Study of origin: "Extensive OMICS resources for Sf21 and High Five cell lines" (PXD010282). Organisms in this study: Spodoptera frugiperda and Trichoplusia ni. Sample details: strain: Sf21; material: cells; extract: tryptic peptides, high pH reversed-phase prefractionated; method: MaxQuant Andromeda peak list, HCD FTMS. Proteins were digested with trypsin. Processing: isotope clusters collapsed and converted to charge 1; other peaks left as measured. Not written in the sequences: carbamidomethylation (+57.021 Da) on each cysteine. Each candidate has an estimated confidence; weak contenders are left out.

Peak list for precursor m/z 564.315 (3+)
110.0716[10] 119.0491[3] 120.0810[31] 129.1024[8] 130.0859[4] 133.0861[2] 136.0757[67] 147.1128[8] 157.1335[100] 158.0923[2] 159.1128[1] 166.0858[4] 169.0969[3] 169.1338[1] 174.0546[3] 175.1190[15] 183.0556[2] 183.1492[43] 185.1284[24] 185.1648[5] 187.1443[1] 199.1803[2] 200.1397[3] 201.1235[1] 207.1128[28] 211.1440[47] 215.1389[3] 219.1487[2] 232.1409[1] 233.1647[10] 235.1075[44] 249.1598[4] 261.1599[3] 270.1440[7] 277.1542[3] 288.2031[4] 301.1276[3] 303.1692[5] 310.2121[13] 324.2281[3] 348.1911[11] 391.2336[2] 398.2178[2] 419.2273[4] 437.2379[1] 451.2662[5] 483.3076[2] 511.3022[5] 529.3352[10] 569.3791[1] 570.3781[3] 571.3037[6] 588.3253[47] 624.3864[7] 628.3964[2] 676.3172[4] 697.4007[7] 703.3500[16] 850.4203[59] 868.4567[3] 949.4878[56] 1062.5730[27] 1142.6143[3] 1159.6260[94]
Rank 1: AIYALPLVFDHYLR
Probability correct: 99%
Modifications: none
Molecular formula: C83H123N19O19
Calculated mass: 1689.9243 Da
Intensity explained: 85%
Backbone bonds with an ion: 12 of 13
Measured neutral mass: 1689.923 Da
Order not fixed by the main ion series: A1-I2
Matched peaks: 110.0716 immonium H, 120.0810 immonium F, 136.0757 immonium Y, 157.1335 a2, 158.0923 y1-NH3, 175.1190 y1, 183.1492 int. LP-CO, 185.1284 b2, 207.1128 int. YA-CO, 211.1440 int. LP, 235.1075 int. YA, 249.1598 int. IY-CO, 277.1542 int. IY, 288.2031 y2, 301.1276 int. HY, 310.2121 int. PLV, 324.2281 int. LPL, 348.1911 b3, 391.2336 a4, 419.2273 b4, 451.2662 y3, 571.3037 y4-NH3, 588.3253 y4, 703.3500 y5, 850.4203 y6, 949.4878 y7, 1062.5730 y8, 1159.6260 y9